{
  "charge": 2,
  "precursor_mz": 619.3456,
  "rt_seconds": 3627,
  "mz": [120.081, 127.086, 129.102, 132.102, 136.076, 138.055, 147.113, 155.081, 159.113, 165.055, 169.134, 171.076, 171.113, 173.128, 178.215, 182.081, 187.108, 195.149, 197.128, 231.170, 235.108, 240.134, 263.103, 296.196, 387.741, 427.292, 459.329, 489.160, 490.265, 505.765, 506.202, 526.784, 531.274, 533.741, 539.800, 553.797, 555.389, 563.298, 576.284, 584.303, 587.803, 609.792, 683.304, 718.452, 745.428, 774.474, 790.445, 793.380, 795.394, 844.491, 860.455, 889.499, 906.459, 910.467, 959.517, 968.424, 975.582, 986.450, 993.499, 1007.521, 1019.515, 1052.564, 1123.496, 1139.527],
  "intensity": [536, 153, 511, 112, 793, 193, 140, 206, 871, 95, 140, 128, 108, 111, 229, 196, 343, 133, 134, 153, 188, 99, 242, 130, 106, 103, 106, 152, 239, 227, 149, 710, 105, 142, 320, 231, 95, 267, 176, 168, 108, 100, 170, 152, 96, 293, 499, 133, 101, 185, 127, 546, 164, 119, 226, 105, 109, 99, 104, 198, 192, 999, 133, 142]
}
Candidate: FDEKYKPVVL
Estimated probability: 99%
Modified residues: none | Theoretical neutral mass: 1236.6754 Da | Error: +1.0 ppm | Cleavages seen: 6 of 9 | Protein match: Mitochondrial import inner membrane translocase subunit Tim29 (TIMM29, Q9BSF4) | Protein positions: 213-222 | Observed mass: 1236.677 Da | Order taken from the database: F1-D2, E3-K4, P7-V8
Identified fragments: y1 (132.102), y2 (231.170), y4 (427.292), y5 (555.389), y6 (718.452), y8 (975.582), b2 (263.103), b5 (683.304), b8 (1007.521), b9(2+) (553.797), b6-H2O (793.380), a2 (235.108), int. PVV (296.196), F immonium (120.081), Y immonium (136.076)

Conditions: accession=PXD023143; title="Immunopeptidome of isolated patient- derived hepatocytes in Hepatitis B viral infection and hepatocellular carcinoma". The sample originates from Homo sapiens. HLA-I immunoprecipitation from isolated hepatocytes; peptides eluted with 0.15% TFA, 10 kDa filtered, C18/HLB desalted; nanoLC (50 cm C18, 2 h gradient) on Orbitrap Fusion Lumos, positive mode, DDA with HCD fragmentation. Experimental condition: extract: HLA-I bound peptides (immunoprecipitation). Prep note: protease digestion skipped. Instrument: Orbitrap Fusion Lumos, HCD.